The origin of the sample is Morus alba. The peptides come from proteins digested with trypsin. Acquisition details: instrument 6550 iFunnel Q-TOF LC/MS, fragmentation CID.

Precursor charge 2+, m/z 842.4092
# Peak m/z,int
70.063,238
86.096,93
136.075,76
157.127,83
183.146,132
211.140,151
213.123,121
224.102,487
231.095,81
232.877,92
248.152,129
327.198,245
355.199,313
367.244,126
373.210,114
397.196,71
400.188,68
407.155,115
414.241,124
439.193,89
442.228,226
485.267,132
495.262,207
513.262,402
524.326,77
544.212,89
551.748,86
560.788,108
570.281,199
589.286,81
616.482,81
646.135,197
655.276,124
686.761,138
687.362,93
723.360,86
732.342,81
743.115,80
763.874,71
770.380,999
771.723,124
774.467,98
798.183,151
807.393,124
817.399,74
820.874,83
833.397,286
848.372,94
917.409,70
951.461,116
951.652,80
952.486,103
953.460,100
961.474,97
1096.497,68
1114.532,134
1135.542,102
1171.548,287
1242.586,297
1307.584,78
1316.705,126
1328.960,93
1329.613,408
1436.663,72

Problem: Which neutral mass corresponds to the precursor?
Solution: Using (m/z − 1.00728) × 2, the mass is 1682.804 Da.

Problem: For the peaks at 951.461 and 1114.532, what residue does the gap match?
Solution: The step is 163.071; tyrosine (Y) has residue mass 163.063 and matches it.

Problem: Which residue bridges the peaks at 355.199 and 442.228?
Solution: A difference of 87.029 is observed; it matches serine (S), residue mass 87.032.

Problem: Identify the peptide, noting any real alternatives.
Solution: GSPLSAGYDLSSATETK
Match probability: 99%

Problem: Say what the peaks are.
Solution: 723.36 [y7], 951.46 [y9], 1114.53 [y10], 1171.55 [y11], 1242.59 [y12], 1329.61 [y13], 770.38 [y15++], 355.20 [b4], 442.23 [b5], 513.26 [b6], 570.28 [b7], 848.37 [b9], 961.47 [b10], 1135.54 [b12], 1436.66 [b15], 1096.50 [y10-H2O], 224.10 [b3-H2O], 495.26 [b6-H2O], 833.40 [prec-H2O++], 407.16 [AGYD internal], 70.06 [imm. P], 86.10 [imm. L/I], 136.08 [imm. Y]

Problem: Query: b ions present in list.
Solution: b4, b5, b6, b7, b9, b10, b12 and b15.